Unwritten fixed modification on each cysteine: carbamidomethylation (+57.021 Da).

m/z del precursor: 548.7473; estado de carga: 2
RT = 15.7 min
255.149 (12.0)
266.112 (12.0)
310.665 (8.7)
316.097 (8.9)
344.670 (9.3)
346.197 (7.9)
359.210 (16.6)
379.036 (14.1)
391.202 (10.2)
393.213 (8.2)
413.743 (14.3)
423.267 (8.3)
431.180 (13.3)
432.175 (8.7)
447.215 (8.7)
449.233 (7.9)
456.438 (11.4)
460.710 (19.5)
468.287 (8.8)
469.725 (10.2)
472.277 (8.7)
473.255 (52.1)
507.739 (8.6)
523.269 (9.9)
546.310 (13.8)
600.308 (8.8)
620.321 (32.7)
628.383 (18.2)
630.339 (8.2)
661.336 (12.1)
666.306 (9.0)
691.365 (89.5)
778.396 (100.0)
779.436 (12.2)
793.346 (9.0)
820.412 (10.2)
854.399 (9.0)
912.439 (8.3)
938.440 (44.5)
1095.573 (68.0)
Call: SACSAFNSPR (99%)
PTMs: only the fixed ones
Chemical formula: C44H69N15O16S
Precursor error: +3.0 ppm
Cleavages seen: 6 of 9
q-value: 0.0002
Neutral mass: 1095.480 Da
Annotation:
* 255.149 = y2-17
* 310.665 = y5^2+
* 359.210 = y3
* 460.710 = y8-18^2+
* 469.725 = y8^2+
* 473.255 = y4
* 620.321 = y5
* 691.365 = y6
* 778.396 = y7
* 938.440 = y8

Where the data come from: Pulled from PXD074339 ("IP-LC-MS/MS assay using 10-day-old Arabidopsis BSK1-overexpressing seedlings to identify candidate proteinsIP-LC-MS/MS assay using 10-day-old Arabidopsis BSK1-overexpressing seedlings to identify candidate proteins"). The sample under study is from Arabidopsis thaliana. The digesting enzyme was trypsin. Peptides were fragmented with CID and the spectra were recorded on timsTOF Pro.